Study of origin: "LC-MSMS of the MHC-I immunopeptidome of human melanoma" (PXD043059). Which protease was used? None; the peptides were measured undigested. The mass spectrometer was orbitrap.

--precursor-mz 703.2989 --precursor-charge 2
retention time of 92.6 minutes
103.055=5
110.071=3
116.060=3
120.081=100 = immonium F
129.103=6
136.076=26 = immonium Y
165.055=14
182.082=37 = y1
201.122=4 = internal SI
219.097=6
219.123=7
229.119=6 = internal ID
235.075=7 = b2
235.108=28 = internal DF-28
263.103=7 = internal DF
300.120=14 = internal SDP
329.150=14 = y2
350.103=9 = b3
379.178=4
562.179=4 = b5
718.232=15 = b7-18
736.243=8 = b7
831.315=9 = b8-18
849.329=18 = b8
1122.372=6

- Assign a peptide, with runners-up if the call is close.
  M(ox)SDPDSSIIDFY
Confidence in the match: 0.99

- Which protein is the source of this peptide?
  5'-3' exoribonuclease 2 (XRN2, Q9H0D6), residues 618 to 629.